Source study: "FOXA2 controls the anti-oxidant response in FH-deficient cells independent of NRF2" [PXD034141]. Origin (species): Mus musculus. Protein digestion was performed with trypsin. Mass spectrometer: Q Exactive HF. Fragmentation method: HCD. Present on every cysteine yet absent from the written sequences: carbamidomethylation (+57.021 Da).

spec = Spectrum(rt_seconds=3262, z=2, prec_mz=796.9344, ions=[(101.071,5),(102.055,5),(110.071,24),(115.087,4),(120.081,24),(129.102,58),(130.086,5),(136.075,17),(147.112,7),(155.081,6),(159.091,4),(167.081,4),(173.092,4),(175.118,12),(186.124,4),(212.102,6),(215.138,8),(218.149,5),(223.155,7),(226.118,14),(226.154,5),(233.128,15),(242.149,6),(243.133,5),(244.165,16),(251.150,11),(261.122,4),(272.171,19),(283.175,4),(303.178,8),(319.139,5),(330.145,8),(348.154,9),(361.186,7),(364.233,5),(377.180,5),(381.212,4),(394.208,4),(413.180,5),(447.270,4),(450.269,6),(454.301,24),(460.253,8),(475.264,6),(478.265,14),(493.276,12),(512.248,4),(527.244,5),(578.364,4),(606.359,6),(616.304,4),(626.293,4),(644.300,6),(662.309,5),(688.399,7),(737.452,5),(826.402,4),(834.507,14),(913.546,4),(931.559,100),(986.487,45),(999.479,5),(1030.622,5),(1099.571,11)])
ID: AGPYSSVPPPSVPLPK
Match probability: 99%
Calculated mass: 1591.8610 Da | Explained intensity: 48% | Backbone bonds with an ion: 8 of 15 | Taxon: Mus musculus | Order not fixed by the main ion series: A1-P3, Y4-S6, P10-V12, P13-L14
Assignments:
  101.071 a2
  129.102 y1-H2O
  130.086 y1-NH3
  136.075 immonium Y
  147.112 y1
  226.118 b3
  226.154 y2-H2O
  244.165 y2
  330.145 internal PYS-H2O
  348.154 internal PYS
  381.212 internal SVPP
  454.301 y4
  478.265 internal PPPSV
  644.300 b7-H2O
  662.309 b7
  737.452 y7
  834.507 y8
  913.546 y9-H2O
  931.559 y9
  1030.622 y10